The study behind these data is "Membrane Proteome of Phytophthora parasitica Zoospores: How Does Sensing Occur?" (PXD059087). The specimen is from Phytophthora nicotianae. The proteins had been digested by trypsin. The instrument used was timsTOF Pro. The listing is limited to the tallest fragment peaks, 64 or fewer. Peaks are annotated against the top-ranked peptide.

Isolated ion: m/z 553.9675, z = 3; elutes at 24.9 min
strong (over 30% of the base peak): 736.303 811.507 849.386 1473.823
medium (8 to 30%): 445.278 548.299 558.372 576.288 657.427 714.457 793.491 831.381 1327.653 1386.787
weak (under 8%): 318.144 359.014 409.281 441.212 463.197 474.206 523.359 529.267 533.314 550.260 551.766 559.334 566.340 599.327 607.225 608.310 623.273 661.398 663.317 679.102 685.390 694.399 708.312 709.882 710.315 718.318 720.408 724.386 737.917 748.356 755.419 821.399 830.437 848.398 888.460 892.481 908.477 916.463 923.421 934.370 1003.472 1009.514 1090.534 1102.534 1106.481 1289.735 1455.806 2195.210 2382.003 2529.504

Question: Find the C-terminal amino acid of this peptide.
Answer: Lysine, symbol K.

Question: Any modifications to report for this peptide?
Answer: No, nothing to report.

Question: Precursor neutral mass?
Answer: Neutral mass = 3 × (m/z − 1.00728) = 1658.881 Da.

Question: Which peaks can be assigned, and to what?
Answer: 445.28 is y4, 551.77 is b11++, 576.29 is internal PNHNI, 608.31 is b12++, 657.43 is y6, 685.39 is y13-NH3++, 708.31 is a7, 714.46 is y7, 736.30 is b7, 811.51 is y8, 831.38 is b8-H2O, 849.39 is b8, 1003.47 is b10, 1102.53 is b11, 1289.74 is y12, 1386.79 is y13, 1455.81 is y14-H2O, 1473.82 is y14

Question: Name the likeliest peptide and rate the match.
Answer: DASPNHNIPGVLLANK, probability 0.99

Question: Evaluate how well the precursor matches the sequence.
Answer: The calculated m/z equals 553.9653; accordingly, the error equals +4.0 ppm.

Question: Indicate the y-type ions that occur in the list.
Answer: y4, y6, y7, y8, y12, y13 and y14.